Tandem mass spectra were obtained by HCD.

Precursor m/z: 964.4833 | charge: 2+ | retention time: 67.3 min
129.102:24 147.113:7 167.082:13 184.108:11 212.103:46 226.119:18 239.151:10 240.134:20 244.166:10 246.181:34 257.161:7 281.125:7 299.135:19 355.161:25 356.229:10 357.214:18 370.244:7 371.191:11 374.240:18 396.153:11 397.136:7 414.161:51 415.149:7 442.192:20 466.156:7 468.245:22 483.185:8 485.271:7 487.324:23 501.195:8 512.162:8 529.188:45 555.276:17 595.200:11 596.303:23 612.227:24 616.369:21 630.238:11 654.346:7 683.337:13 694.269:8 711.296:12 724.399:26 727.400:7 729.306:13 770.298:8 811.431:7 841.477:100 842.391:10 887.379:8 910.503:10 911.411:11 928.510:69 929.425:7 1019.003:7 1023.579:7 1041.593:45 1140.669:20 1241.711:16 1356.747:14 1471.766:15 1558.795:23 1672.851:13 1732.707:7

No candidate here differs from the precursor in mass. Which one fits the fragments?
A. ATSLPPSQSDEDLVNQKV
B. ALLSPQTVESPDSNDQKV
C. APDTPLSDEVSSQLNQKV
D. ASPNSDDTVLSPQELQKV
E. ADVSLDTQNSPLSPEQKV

Answer: D (ASPNSDDTVLSPQELQKV).

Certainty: very strong, 99%
Peak labels:
int PN-CO 184.108
int PN 212.103
int PQ 226.119
y2 246.181
int QK 257.161
int SPN-H2O 281.125
int SPN 299.135
int PQE 355.161
y3-H2O 356.229
y3-NH3 357.214
int LQK 370.244
int QEL 371.191
y3 374.240
int PNSD 414.161
int SPQE 442.192
int PQEL 468.245
y4 487.324
int PNSDD 529.188
int PQELQ 596.303
y5 616.369
int PNSDDT 630.238
int PQELQK 724.399
y6-NH3 727.400
b8-H2O 770.298
y7 841.477
b9 887.379
y8-H2O 910.503
y8 928.510
y9-H2O 1023.579
y9 1041.593
y10 1140.669
y11 1241.711
y12 1356.747
y13 1471.766
y14 1558.795
y15 1672.851